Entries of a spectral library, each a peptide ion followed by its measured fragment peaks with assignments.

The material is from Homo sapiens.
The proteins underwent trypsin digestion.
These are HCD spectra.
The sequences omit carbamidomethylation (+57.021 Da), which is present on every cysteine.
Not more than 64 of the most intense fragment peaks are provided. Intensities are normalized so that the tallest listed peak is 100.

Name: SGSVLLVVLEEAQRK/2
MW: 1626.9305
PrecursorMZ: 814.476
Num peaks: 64
110.072 6
120.082 11
129.103 13 y1-18
136.076 11
147.113 6 y1
201.124 6
213.160 6 internal VL
214.083 11 b3-18
215.140 4
226.119 3
227.176 4 internal LL
232.094 15 b3
249.123 3
282.182 6
285.158 10
303.168 9 a4
303.214 8 y2
313.152 29 b4-18
326.245 6 internal VLL
331.162 20 b4
341.218 3
355.071 3
378.167 6
395.265 8
399.224 11
408.227 11
416.251 18 a5
426.236 33 b5-18
431.271 6 y3
444.246 33 b5
502.312 15 y4
511.325 3
512.312 6
521.313 11
525.306 4
529.334 8 a6
539.321 26 b6-18
543.315 7
557.331 26 b6
592.857 16 y10(2+)
611.377 3
620.374 3
628.402 3 a7
631.356 25 y5
638.389 14 b7-18
649.396 20 y11(2+)
656.400 21 b7
698.934 11 y12(2+)
737.457 3 b8-18
745.382 9
755.468 10 b8
760.397 40 y6
800.380 15
836.382 3
844.454 9
873.479 68 y7
875.480 3
943.526 5
972.550 96 y8
1054.588 5 y9-17
1056.604 7
1071.618 100 y9
1184.704 60 y10
1297.789 27 y11
Probability correct: 99%

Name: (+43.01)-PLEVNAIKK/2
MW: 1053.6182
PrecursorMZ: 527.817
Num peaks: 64
74.061 4
84.045 8 immonium E-18
84.081 20 immonium K-17
86.097 100 immonium L/I
87.056 7 immonium N
101.071 10
102.055 15 immonium E
104.053 6
110.072 19
113.071 35 a1
114.055 4
115.087 6
120.081 59
129.102 38 y1-18
130.065 3
130.086 13 y1-17
133.043 8
136.076 27
141.066 87 b1
147.113 32 y1
155.082 6
159.092 8
165.091 4
170.060 4
173.092 4
173.129 7
175.119 15
183.149 15
194.624 3
201.124 9 internal EV-28
211.144 7
226.155 27 a2
228.134 7
229.118 3 internal EV
239.128 8
241.155 7
249.160 4
254.150 44 b2
257.139 9
269.138 29
272.174 13
275.207 15 y2
303.052 29
383.192 19 b3
410.732 3
432.203 17
462.774 7
482.265 10 b4
497.303 3
506.314 88
547.299 8
573.370 14 y5
661.840 7
667.338 10 b6
672.440 39 y6
706.320 6
718.859 4
783.476 6 y7-18
786.436 8
801.485 56 y7
829.400 13
876.405 7
914.567 26 y8
924.548 8
Probability correct: 99%